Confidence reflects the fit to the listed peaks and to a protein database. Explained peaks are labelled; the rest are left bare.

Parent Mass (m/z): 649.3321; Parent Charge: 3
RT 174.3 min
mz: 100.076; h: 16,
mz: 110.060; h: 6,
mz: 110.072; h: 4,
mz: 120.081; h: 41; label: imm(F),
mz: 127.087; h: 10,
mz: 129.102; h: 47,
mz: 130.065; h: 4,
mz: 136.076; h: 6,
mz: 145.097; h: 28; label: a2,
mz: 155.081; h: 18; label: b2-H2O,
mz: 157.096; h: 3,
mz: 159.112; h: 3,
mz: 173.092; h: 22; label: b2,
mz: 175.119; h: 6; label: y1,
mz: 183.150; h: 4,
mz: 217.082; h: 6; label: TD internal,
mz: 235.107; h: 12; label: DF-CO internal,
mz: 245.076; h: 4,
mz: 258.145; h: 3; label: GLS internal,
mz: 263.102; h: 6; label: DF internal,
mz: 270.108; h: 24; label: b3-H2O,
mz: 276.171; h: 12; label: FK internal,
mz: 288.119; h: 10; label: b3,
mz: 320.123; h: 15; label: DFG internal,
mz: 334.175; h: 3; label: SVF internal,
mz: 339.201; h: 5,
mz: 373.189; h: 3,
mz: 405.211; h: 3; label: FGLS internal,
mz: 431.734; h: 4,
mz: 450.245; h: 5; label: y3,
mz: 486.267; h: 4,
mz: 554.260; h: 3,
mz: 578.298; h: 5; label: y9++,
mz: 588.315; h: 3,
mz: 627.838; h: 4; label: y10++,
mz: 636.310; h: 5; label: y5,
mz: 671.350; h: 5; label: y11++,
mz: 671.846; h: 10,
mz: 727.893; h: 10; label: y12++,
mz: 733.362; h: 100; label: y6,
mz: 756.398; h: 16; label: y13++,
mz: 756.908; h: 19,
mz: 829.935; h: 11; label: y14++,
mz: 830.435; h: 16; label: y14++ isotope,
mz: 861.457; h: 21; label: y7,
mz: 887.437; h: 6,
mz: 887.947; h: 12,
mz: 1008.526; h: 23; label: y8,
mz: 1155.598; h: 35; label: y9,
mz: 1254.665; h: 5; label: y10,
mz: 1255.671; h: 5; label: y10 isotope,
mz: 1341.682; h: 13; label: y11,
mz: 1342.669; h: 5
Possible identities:
1) ATDFGLSVFFKPGEQFR (prob. 99%)
Chemical formula: C92H132N22O25 | Error: +0.6 ppm | Share of listed intensity explained: 73% | Backbone bonds with an ion: 13 of 16 | Neutral mass: 1944.974 Da | Order not shown by the fragments: A1-T2, G13-E14, Q15-F16

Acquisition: Proteolysis was carried out with trypsin. Measured on Q Exactive.